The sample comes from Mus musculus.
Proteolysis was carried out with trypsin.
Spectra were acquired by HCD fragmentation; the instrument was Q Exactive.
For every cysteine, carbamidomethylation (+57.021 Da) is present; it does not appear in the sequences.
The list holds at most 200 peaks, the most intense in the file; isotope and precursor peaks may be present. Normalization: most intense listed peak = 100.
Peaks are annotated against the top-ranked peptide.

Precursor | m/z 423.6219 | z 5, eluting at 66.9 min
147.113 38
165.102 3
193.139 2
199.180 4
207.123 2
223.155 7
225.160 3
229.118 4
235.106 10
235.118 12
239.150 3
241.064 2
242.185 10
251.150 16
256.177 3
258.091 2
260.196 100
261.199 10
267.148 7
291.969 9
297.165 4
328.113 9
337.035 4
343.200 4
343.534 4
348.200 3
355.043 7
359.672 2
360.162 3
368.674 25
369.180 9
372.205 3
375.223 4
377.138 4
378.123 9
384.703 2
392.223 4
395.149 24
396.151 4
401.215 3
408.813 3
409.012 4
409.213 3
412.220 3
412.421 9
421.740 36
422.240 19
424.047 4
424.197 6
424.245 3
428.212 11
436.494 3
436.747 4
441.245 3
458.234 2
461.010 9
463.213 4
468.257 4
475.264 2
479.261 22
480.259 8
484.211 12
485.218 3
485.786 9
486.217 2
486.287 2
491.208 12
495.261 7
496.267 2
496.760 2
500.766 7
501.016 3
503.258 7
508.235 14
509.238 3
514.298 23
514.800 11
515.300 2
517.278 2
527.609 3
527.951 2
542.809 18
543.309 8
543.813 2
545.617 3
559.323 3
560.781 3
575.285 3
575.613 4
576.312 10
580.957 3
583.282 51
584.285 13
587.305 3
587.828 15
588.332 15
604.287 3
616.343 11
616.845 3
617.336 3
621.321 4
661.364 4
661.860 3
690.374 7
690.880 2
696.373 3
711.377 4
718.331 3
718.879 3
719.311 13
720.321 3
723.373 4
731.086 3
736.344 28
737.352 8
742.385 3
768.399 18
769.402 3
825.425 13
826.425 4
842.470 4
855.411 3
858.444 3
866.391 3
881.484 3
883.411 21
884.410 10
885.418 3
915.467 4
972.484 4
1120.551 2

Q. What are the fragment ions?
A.
147.113	y(1)+
260.196	y(2)+
375.223	y(3)+
587.305	y(5)+
372.205	y(6)++
842.470	y(7)+
421.740	y(7)++
542.809	y(8)++
616.343	y(9)++
258.091	b(2)+
395.149	b(3)+
508.235	b(4)+
621.321	b(5)+
736.344	b(6)+
368.674	b(6)++
883.411	b(7)+
242.185	y(2)-H2O+
377.138	b(3)-H2O+
718.331	b(6)-H2O+
359.672	b(6)-H2O++
855.411	a(7)+
328.113	int. PDD
348.200	int. PHL
468.257	int. VRPD
479.261	int. HLLD
484.211	int. RPDD
576.312	int. PHLLD
261.199	y(2)+ 13C
369.180	b(6)++ 13C
396.151	b(3)+ 13C
422.240	y(7)++ 13C
485.218	int. RPDD 13C
509.238	b(4)+ 13C
543.309	y(8)++ 13C
543.813	y(8)++ 13C2
616.845	y(9)++ 13C
737.352	b(6)+ 13C
884.410	b(7)+ 13C
885.418	b(7)+ 13C2

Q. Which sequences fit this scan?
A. CPHLLDFFK[GG]VRPDDLK 99%

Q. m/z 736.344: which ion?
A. The peak at m/z 736.344 comes from b(6)+, that is, the first 6 residues (CPHLLD), charge 1+.